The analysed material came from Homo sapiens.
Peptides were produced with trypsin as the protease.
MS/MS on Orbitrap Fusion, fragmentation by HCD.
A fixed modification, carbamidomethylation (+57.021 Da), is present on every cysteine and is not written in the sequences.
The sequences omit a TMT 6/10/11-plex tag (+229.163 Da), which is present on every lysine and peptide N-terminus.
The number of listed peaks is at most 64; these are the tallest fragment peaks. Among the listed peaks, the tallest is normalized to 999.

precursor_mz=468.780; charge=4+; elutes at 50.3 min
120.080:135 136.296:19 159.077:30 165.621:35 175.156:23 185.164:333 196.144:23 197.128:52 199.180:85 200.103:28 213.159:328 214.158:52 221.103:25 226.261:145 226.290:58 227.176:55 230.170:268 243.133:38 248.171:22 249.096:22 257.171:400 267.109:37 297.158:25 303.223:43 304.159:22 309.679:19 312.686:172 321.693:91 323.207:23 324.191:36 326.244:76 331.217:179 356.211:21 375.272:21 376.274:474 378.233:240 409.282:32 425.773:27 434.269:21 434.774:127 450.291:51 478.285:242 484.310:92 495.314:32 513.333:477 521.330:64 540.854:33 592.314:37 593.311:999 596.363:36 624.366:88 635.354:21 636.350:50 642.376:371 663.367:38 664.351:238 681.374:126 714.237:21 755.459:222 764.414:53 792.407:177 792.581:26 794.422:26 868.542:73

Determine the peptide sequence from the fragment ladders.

Neutral mass 1871.091 Da (precursor m/z 468.780, 4+).

Reading from the C-terminal end, the y series starts at water plus a proton (19.018):
y1 376.274: +357.256 = K(+229.16)
y2 513.333: +137.059 = H
y3 642.376: +129.043 = E
y4 755.459: +113.083 = L/I
y5 868.542: +113.083 = L/I
Step from the last y ion to MH+: 1003.56 = a stretch of undetermined residues

The b ions, taken from the N-terminus, build up from a proton (1.007):
b1 331.217: +330.210 = T with the terminal +229.16
b2 478.285: +147.068 = F
b3 593.311: +115.026 = D
b4 664.351: +71.040 = A
b5 792.407: +128.056 = Q

Across the two ladders, b 792.407 to the complement of y 868.542: 212.16 = tentatively L/I + V, order unknown

These singly charged ions give only part of the sequence: TFDAQ[212.16]LLEHK. Each L may be isoleucine.

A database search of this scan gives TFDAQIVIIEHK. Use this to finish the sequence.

212.16 Da is IV, whose residues add up to 212.152.
Its calculated mass is 1871.092 Da, and the precursor gives 1871.091.

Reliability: very strong, 99%
Labelled peaks:
mz,ion
120.08,imm. F
185.16,int. IV-CO
199.18,int. II-CO
200.10,int. AQ
213.16,int. IV
227.18,int. II
230.17,tag ion
243.13,int. IE
249.10,int. EH-H2O
257.17,y2^2
267.11,int. EH
303.22,a1
312.69,y3-H2O^2
321.69,y3^2
323.21,y6^3
326.24,int. IVI
331.22,b1
376.27,y1
378.23,y4^2
425.77,y5-H2O^2
434.77,y5^2
450.29,a2
478.29,b2
484.31,y6^2
513.33,y2
540.85,y7^2
593.31,b3
596.36,y8-NH3^2
624.37,y3-H2O
636.35,a4
642.38,y3
664.35,b4
755.46,y4
764.41,a5
792.41,b5
868.54,y5